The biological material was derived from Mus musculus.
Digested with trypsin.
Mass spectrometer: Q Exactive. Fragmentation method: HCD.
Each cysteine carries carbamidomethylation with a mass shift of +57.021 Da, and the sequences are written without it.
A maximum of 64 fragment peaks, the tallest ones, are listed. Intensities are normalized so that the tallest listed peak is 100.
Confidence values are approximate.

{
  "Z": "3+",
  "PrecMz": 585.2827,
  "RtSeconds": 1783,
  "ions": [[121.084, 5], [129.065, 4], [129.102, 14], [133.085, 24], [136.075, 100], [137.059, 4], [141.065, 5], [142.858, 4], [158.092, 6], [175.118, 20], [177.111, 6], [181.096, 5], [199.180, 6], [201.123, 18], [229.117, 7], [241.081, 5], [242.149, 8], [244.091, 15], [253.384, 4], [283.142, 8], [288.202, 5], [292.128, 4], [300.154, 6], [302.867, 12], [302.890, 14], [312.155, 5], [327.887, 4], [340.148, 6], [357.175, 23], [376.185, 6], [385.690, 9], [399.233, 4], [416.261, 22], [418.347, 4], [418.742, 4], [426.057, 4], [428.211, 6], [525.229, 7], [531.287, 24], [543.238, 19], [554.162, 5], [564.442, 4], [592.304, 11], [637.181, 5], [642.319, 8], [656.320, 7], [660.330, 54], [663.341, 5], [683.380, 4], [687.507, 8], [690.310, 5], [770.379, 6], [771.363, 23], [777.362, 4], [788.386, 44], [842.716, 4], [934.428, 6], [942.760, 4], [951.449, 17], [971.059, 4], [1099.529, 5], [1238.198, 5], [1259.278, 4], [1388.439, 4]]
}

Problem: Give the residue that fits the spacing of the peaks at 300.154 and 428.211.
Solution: Taking the difference yields 128.057, in agreement with glutamine (Q), residue mass 128.059.

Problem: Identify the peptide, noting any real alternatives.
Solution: {"ADIQDIFYQEDQIR": 0.99}

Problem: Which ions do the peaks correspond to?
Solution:
y1 175.118
y2 288.202
y3 416.261
y4 531.287
y5 660.330
y6 788.386
y7 951.449
b3 300.154
b4 428.211
b5 543.238
b6 656.320
y1-NH3 158.092
y3-NH3 399.233
y5-H2O 642.319
y6-H2O 770.379
y6-NH3 771.363
y6-H2O++ 385.690
y7-NH3 934.428
b5-H2O 525.229
int DI-CO 201.123
int DI 229.117
int IQ 242.149
int QD 244.091
int YQ 292.128
int DIQ 357.175
int DIF 376.185
immonium Y 136.075